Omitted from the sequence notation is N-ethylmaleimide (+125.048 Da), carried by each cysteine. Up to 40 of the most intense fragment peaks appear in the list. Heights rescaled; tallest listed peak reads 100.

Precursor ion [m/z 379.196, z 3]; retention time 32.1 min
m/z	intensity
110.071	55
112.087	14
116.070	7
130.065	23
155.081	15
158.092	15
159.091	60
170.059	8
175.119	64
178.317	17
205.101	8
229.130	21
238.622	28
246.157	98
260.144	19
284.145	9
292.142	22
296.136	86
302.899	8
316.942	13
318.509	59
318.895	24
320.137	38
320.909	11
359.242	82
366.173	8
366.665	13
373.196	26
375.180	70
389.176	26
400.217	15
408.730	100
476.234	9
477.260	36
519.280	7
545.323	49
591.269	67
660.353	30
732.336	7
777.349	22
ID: [-17.0265]-QAHRDWLAR, 99%
Cleavages seen: 7 of 8 | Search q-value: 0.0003
Fragment annotation: y6++ = 408.73, y2 = 246.16, b5++ = 296.14, y3 = 359.24, b5 = 591.27, y1 = 175.12, imm(W) = 159.09, y7+++ = 318.51, imm(H) = 110.07, y4 = 545.32, b3 = 320.14, y7++ = 477.26, y5 = 660.35, b4++ = 238.62, b6++ = 389.18, parent-H2O+++ = 373.20, a3 = 292.14, b6 = 777.35, y2-NH3 = 229.13, a2 = 155.08, y1-NH3 = 158.09, y6-NH3++ = 400.22, imm(R-NH3) = 112.09, b4 = 476.23

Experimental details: Organisms in this study: Yarrowia lipolytica and Rhodotorula toruloides. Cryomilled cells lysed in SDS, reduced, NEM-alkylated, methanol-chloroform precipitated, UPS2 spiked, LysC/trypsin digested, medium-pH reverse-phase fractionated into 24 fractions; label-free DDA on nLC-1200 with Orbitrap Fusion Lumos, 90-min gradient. Digest: trypsin. Ion dissociation was performed by HCD.